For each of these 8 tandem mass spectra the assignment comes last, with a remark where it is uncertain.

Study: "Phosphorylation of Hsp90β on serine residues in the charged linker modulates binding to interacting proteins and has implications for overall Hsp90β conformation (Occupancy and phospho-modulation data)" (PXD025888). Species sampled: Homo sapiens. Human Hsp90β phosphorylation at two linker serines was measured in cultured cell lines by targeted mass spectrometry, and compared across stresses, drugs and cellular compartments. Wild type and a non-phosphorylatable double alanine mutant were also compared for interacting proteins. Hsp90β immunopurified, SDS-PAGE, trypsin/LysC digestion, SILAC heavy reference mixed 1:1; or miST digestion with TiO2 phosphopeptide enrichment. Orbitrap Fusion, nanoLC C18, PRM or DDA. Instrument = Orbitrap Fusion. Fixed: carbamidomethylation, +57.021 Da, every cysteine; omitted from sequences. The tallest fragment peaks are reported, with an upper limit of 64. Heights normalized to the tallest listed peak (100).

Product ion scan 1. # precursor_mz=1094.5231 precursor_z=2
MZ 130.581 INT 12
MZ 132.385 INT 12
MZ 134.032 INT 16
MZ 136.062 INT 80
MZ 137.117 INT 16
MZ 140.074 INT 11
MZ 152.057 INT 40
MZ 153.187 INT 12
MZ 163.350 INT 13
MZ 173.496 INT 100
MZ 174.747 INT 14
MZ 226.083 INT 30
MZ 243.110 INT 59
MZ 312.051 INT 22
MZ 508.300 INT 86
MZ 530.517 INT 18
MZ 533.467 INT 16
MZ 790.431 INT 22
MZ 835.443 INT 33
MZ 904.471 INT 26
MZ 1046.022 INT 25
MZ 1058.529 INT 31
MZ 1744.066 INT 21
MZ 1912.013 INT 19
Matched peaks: none
Best hit: not identified

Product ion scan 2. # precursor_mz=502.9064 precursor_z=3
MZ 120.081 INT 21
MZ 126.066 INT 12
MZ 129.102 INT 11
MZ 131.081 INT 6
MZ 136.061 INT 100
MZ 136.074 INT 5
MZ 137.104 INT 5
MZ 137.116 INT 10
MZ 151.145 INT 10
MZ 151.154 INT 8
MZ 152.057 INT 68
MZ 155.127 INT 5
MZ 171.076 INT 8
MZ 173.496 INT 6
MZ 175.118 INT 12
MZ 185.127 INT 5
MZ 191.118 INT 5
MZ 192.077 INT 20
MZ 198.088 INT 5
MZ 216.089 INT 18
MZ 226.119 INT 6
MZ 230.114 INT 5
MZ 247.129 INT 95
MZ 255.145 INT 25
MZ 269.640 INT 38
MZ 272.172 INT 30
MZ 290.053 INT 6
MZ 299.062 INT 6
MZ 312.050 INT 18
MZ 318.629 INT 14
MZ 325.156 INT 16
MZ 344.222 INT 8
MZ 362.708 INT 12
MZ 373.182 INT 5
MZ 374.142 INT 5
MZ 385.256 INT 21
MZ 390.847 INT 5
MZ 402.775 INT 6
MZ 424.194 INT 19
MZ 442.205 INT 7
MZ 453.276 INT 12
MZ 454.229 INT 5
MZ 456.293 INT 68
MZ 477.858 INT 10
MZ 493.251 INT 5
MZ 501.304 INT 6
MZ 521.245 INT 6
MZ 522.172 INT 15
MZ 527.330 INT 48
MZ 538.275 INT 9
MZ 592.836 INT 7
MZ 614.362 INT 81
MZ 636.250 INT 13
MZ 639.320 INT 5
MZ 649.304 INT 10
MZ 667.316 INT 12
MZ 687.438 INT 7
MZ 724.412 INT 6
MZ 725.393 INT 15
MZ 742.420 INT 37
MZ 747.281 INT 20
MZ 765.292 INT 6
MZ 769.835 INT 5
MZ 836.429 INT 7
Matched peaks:
* 614.362 = y(6)
* 456.293 = y(4)
* 527.330 = y(5)
* 742.420 = y(7)
* 272.172 = y(2)
* 255.145 = y(2)-NH3
* 385.256 = y(3)
* 747.281 = b(6)-H2O
* 522.172 = b(4)-H2O
* 725.393 = y(7)-NH3
* 175.118 = y(1)
* 667.316 = b(6)-H3PO4
* 362.708 = y(7)-H2O++
* 442.205 = b(4)-H3PO4
* 724.412 = y(7)-H2O
* 765.292 = b(6)
* 374.142 = b(6)-H2O++
* 230.114 = internal SAA
* 373.182 = b(3)
Best hit: ESRS(+79.97)PQQSAALPR
Conf.: 0.90
Other possibilities: ES(+79.97)RSPQQSAALPR, 0.05
The doubt is over which residue is modified.

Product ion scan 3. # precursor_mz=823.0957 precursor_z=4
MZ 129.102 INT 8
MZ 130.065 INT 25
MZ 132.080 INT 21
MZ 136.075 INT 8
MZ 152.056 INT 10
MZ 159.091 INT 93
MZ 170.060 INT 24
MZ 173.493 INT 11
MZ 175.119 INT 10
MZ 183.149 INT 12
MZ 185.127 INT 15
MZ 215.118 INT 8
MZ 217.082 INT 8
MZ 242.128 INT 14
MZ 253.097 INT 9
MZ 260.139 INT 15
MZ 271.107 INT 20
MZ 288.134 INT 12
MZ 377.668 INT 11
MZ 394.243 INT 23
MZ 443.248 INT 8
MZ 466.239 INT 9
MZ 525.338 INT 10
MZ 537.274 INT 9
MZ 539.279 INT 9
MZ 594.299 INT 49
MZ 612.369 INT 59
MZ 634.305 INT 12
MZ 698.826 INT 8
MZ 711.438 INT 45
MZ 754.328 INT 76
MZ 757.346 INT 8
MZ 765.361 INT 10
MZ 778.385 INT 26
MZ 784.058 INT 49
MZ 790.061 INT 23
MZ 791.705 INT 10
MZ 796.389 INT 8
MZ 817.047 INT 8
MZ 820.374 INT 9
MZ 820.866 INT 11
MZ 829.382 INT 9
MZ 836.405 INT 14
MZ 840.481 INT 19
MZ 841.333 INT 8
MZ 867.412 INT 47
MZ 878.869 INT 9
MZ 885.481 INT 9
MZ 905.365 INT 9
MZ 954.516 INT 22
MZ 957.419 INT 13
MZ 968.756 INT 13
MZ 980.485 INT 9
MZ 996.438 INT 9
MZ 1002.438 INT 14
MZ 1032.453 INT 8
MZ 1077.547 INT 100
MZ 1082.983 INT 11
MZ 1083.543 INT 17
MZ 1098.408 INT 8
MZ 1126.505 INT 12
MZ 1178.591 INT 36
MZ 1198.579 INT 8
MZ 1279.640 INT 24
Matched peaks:
* 1077.547 = y(9)
* 159.091 = W immonium
* 754.328 = y(6)
* 594.299 = y(5)
* 867.412 = y(7)
* 1178.591 = y(10)
* 1279.640 = y(11)
* 260.139 = a(2)
* 288.134 = b(2)
* 1126.505 = y(20)-H3PO4++
* 1082.983 = y(19)-H3PO4++
* 377.668 = y(6)++
* 175.119 = y(1)
* 539.279 = y(9)++
* 537.274 = y(4)
* 466.239 = y(3)
* 136.075 = Y immonium
Best hit: WTEGQSNHSTGYES(+79.97)DNHTTPILCGAQYR
Conf.: 0.70
Other possibilities: WTEGQSNHS(+79.97)TGYESDNHTTPILCGAQYR, 0.10; WTEGQSNHST(+79.97)GYESDNHTTPILCGAQYR, 0.10
The doubt is over which residue is modified.

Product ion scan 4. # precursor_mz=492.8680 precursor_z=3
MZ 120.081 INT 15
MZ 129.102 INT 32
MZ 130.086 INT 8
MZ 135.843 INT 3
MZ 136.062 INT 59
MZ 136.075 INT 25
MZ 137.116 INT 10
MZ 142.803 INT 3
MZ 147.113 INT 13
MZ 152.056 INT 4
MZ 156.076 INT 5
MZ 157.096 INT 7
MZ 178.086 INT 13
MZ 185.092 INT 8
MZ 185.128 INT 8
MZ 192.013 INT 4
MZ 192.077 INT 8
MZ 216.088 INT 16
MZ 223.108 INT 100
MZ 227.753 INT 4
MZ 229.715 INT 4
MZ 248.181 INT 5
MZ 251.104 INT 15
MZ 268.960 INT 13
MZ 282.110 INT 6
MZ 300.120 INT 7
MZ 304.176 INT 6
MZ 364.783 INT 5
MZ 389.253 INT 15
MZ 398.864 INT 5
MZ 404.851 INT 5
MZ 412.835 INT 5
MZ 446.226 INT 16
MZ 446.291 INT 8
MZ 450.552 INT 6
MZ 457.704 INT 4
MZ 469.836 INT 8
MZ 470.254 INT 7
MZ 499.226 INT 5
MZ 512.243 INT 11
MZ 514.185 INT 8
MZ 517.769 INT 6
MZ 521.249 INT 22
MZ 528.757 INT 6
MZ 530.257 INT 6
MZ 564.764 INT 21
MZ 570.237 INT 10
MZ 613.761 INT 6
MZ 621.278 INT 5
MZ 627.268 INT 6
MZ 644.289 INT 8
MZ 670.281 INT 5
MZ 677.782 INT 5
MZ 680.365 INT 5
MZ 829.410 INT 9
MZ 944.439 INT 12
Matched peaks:
* 223.108 = a(2)
* 129.102 = y(1)-H2O
* 136.075 = Y immonium
* 521.249 = y(10)-H3PO4++
* 564.764 = y(11)-H3PO4++
* 446.226 = y(4)
* 251.104 = b(2)
* 147.113 = y(1)
* 944.439 = y(9)-H3PO4
* 570.237 = y(10)++
* 829.410 = y(8)-H3PO4
* 130.086 = y(1)-NH3
* 644.289 = y(6)-H3PO4
* 185.092 = internal SP
* 300.120 = internal SPD
* 157.096 = internal SP-CO
* 282.110 = internal SPD-H2O
Best hit: SYSPDGKES(+79.97)PSDK
Conf.: 0.98
Other possibilities: none close

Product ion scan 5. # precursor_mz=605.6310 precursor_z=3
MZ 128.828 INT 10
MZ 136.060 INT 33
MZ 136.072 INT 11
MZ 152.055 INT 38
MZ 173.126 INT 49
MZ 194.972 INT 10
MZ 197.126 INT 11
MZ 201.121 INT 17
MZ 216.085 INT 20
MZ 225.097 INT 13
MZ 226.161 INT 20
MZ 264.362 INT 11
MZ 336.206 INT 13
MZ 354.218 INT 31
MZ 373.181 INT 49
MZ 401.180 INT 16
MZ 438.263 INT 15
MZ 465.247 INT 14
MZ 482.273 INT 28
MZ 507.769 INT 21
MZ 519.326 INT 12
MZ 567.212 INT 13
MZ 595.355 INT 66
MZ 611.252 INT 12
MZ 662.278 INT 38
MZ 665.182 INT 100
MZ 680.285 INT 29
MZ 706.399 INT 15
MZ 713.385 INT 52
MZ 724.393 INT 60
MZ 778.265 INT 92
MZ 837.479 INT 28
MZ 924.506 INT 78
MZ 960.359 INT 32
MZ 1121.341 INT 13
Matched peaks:
* 665.182 = b(6)
* 778.265 = b(7)
* 924.506 = y(8)
* 595.355 = y(5)
* 724.393 = y(6)
* 173.126 = internal LS-CO
* 960.359 = b(9)-H2O
* 354.218 = y(3)
* 680.285 = b(7)-H3PO4
* 837.479 = y(7)
* 482.273 = y(4)
* 226.161 = y(2)
* 201.121 = internal LS
* 465.247 = y(4)-NH3
* 567.212 = b(6)-H3PO4
* 336.206 = y(3)-H2O
* 225.097 = b(2)
Best hit: HSS(+79.97)TGDLLSLELQQAK(+8.01)
Conf.: 0.65
Other possibilities: HSST(+79.97)GDLLSLELQQAK(+8.01), 0.20; HS(+79.97)STGDLLSLELQQAK(+8.01), 0.10
The doubt is over which residue is modified.

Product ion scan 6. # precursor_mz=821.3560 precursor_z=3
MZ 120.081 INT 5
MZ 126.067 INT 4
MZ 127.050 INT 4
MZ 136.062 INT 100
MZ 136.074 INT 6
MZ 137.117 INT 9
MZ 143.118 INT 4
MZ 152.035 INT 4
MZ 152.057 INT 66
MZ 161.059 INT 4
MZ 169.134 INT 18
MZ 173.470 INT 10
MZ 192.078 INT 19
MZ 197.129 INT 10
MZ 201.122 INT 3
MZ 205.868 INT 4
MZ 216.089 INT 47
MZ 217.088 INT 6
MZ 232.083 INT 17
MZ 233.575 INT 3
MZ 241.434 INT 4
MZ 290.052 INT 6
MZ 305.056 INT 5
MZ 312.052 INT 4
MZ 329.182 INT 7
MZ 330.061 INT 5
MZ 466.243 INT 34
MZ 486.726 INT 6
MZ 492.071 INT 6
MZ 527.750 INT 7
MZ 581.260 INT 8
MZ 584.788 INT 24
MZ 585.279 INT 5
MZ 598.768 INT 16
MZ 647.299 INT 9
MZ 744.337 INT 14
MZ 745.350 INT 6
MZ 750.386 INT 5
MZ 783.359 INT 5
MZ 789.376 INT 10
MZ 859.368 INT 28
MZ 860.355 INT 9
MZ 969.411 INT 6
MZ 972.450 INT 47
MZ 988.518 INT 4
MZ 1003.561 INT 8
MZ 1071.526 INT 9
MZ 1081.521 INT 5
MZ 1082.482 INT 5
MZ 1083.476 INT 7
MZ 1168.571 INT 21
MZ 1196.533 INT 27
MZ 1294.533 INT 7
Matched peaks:
* 972.450 = y(8)
* 466.243 = y(4)
* 859.368 = y(7)
* 1196.533 = b(11)-H3PO4
* 584.788 = y(10)++
* 1168.571 = y(10)
* 169.134 = internal PV-CO
* 598.768 = b(11)-H3PO4++
* 744.337 = y(6)
* 197.129 = internal PV
* 647.299 = b(12)-H3PO4++
* 1071.526 = y(9)
* 581.260 = y(5)
* 1294.533 = b(11)
* 329.182 = y(3)
* 527.750 = y(9)-NH3++
* 136.074 = Y immonium
* 969.411 = b(9)-H3PO4
* 486.726 = y(8)++
* 745.350 = y(6) isotope
* 120.081 = F immonium
* 1081.521 = y(19)-H3PO4++
* 1082.482 = b(10)-H3PO4
Best hit: DSFDDR(+10.01)GPS(+79.97)LNPVLDYDHGSR(+10.01)
Conf.: 0.65
Other possibilities: DS(+79.97)FDDR(+10.01)GPSLNPVLDYDHGSR(+10.01), 0.35
The doubt is over which residue is modified.

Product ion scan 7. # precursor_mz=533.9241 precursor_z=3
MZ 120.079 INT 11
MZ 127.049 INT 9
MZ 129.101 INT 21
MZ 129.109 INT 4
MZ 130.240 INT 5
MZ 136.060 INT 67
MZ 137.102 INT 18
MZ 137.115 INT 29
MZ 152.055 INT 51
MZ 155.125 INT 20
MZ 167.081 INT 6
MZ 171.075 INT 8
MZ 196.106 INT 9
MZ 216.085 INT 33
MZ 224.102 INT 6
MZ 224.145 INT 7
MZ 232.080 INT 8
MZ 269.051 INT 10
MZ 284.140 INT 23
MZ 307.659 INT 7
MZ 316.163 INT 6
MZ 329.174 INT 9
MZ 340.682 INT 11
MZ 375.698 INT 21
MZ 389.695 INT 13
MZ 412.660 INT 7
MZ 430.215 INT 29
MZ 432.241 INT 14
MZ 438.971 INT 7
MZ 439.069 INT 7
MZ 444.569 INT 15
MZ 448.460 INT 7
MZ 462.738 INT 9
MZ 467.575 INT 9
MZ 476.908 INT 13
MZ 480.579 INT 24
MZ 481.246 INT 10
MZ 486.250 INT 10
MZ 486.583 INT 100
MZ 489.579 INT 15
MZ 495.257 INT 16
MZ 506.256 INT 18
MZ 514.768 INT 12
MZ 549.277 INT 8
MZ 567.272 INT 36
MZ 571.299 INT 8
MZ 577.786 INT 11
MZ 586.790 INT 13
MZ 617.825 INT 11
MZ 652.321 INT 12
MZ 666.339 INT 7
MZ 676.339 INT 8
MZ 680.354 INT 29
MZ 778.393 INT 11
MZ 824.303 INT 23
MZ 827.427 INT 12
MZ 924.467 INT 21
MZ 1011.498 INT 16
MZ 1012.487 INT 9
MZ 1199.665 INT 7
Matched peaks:
* 567.272 = y(5)
* 137.115 = y(1)-H2O
* 430.215 = y(4)
* 680.354 = y(6)
* 284.140 = y(5)++
* 924.467 = y(8)
* 155.125 = y(1)
* 506.256 = y(9)++
* 1011.498 = y(9)
* 444.569 = y(12)+++
* 827.427 = y(7)
* 617.825 = y(11)++
* 120.079 = F immonium
* 340.682 = y(6)++
* 269.051 = b(2)
* 462.738 = y(8)++
* 1012.487 = y(9) isotope
* 171.075 = b(2)-H3PO4
* 666.339 = y(12)++
Best hit: TS(+79.97)PSK(+8.01)SPFLHSGMK(+8.01)
Conf.: 0.90
Other possibilities: T(+79.97)SPSK(+8.01)SPFLHSGMK(+8.01), 0.10
The doubt is over which residue is modified.

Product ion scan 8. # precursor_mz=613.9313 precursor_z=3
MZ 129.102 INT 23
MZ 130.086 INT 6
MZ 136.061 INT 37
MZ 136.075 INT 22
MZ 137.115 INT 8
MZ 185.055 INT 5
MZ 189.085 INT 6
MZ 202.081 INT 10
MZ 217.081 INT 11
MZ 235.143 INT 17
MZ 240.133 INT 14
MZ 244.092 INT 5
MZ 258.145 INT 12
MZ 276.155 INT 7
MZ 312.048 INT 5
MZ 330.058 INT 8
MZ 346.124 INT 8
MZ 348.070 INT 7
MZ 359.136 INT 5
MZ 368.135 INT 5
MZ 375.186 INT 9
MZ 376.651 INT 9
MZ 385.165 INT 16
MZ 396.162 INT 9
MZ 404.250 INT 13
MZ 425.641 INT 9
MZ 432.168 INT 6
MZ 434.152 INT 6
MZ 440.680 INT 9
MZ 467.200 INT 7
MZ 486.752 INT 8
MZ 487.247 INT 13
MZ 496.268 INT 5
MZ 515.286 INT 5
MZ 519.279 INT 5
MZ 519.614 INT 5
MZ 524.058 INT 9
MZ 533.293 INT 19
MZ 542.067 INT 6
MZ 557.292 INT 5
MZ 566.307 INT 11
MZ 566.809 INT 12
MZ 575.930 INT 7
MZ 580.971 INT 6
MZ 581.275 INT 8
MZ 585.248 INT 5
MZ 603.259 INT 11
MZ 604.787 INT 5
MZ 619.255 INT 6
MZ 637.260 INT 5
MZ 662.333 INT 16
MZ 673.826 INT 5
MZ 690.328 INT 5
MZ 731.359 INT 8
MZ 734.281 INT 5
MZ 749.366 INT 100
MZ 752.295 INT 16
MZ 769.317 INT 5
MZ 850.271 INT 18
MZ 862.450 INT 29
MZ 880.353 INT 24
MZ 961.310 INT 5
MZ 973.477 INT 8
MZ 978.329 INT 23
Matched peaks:
* 749.366 = y(6)
* 862.450 = y(7)
* 880.353 = b(9)-H3PO4
* 129.102 = y(1)-H2O
* 978.329 = b(9)
* 533.293 = y(4)
* 850.271 = b(8)
* 752.295 = b(8)-H3PO4
* 662.333 = y(5)
* 404.250 = y(3)
* 487.247 = y(8)-NH3++
* 258.145 = y(2)-H2O
* 217.081 = internal TD
* 202.081 = b(2)
* 376.651 = b(8)-H3PO4++
* 375.186 = y(6)++
* 396.162 = b(4)
* 440.680 = b(9)-H3PO4++
* 425.641 = b(8)++
* 973.477 = y(8)-NH3
* 731.359 = y(6)-H2O
* 581.275 = prec-H3PO4+++
* 346.124 = internal SEE
* 486.752 = y(8)-H2O++
* 276.155 = y(2)
* 467.200 = b(5)
* 130.086 = y(1)-NH3
* 189.085 = internal TD-CO
* 673.826 = y(12)-H3PO4++
* 244.092 = internal DQ
* 961.310 = b(9)-NH3
* 515.286 = y(4)-H2O
* 185.055 = b(2)-NH3
Best hit: SNGHAS(+79.97)TDQLSEEKEK
Conf.: 0.75
Other possibilities: SNGHAST(+79.97)DQLSEEKEK, 0.25
The doubt is over which residue is modified.